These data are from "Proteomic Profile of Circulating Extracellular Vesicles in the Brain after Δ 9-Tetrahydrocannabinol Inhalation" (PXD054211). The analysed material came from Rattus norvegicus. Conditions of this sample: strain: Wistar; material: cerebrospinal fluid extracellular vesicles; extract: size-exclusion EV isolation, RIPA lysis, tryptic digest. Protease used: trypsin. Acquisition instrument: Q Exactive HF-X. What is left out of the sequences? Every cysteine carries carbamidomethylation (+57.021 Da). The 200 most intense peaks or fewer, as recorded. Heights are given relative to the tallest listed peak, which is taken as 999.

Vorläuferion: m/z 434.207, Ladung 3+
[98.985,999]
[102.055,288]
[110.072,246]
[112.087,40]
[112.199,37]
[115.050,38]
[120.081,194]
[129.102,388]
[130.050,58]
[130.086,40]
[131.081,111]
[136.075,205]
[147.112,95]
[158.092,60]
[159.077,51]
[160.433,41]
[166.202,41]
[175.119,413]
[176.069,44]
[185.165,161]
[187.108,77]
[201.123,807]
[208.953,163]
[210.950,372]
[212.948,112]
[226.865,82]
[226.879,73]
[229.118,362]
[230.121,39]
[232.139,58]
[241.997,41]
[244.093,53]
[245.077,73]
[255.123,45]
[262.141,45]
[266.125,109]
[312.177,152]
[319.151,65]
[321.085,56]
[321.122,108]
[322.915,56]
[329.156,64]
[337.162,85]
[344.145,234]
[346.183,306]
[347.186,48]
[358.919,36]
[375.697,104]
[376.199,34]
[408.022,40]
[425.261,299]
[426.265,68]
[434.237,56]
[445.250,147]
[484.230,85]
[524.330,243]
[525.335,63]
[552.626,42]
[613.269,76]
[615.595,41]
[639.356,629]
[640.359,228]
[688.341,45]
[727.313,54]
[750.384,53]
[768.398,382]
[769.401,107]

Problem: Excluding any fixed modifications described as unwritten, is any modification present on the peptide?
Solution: No, nothing to report.

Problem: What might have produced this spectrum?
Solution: HQAFENEVNGR
ID confidence: confident, 99%

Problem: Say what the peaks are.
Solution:
- Imm-E, 102.06
- Imm-H, 110.07
- Imm-R-17, 112.09
- Imm-F, 120.08
- y1-17, 158.09
- y1, 175.12
- y2, 232.14
- b2, 266.13
- b3-18, 319.15
- y3-17, 329.16
- b3, 337.16
- y3, 346.18
- y3 13C, 347.19
- y4, 445.25
- b4, 484.23
- b5, 613.27
- y6, 688.34
- b6, 727.31
Apparently also in the isolation window: VEDVLHR (2+), giving b2 229.12, y2 312.18, b3 344.15, y3 425.26, y4 524.33, y5 639.36, y6 768.40